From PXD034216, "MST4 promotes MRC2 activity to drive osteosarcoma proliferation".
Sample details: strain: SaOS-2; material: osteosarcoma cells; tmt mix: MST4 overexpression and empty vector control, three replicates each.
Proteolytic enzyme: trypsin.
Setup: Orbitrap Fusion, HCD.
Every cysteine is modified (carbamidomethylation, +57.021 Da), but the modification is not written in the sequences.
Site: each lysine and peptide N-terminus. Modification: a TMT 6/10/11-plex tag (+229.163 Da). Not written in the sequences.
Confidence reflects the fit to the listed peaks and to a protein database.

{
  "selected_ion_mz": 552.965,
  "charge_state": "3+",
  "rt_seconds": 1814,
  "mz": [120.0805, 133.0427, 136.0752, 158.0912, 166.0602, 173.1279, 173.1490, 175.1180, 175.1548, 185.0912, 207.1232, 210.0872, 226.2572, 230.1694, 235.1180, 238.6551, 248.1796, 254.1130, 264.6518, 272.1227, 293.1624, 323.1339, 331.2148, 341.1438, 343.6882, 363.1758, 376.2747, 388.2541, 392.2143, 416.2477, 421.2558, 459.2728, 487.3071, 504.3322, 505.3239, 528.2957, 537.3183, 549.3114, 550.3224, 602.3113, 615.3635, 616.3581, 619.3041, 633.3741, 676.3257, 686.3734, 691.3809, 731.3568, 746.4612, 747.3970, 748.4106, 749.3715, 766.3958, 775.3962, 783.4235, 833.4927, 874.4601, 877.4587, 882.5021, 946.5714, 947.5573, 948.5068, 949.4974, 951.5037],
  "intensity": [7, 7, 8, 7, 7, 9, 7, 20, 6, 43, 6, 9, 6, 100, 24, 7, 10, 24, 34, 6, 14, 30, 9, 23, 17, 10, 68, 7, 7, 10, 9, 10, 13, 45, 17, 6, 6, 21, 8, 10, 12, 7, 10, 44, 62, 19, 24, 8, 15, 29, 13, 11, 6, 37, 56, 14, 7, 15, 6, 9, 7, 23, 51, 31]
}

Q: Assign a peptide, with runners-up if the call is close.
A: TQCGVVPHQVFR
Probability: 0.99
Runners-up: nothing close

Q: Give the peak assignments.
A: {"175.1180": "y1", "421.2558": "y3", "549.3114": "y4", "686.3734": "y5", "343.6882": "y5^2", "783.4235": "y6", "392.2143": "y6^2", "331.2148": "b1", "459.2728": "b2", "619.3041": "b3", "676.3257": "b4", "775.3962": "b5", "874.4601": "b6", "158.0912": "y1-NH3", "766.3958": "y6-NH3", "747.3970": "a5", "363.1758": "internal-PHQ", "120.0805": "imm(F)", "133.0427": "imm(C(cam))", "230.1694": "tag ion"}

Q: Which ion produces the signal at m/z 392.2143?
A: m/z: 392.2143 | Ion: y6^2 | Description: the last 6 residues (PHQVFR), charge 2+